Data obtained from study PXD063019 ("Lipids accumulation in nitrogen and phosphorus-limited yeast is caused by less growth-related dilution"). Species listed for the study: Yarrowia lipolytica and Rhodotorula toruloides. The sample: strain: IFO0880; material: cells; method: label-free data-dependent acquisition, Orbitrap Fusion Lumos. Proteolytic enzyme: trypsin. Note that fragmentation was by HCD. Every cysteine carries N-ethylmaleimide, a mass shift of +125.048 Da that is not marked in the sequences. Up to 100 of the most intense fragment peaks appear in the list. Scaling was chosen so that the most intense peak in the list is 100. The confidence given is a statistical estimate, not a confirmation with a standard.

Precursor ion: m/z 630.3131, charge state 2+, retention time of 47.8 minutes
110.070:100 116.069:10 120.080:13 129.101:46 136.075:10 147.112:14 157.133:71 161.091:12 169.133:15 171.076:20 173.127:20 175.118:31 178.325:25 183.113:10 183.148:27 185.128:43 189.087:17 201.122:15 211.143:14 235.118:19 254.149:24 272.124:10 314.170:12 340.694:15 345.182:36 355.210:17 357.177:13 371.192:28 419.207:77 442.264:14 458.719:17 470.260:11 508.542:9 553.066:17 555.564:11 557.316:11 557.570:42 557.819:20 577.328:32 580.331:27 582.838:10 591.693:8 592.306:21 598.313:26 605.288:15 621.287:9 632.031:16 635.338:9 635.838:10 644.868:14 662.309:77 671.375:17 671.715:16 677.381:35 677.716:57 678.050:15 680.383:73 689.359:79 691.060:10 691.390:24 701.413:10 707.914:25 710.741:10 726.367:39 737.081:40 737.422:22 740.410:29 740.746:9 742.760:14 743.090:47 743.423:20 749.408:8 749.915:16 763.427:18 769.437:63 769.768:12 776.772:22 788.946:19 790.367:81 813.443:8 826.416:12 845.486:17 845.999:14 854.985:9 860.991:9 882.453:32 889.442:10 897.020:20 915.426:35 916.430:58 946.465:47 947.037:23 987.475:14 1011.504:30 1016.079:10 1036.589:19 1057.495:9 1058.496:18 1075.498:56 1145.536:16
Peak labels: y1+ (175.118), y3+ (419.207), y4+ (605.288), y5+ (662.309), y6+ (790.367), y7+ (889.442), y8+ (946.465), y9+ (1075.498), b2+ (185.128), b3+ (314.170), b4+ (371.192), b5+ (470.260), b6+ (598.313), y3-CH4SO+ (355.210), y6-CH4SO+ (726.367), y8-CH4SO+ (882.453), y9-CH4SO+ (1011.504), y9-H2O+ (1057.495), a2+ (157.133), a5+ (442.264)
Potential peptides: {"AIEGVQGWPM(ox)R": "almost certain, 99%"}
Molecular formula: C55H86N16O16S | Calculated mass: 1258.6128 Da | Precursor mass error: -0.9 ppm | Backbone bonds with an ion: 8 of 10 | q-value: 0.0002 | Residues the ladder does not order: A1-I2, P9-M10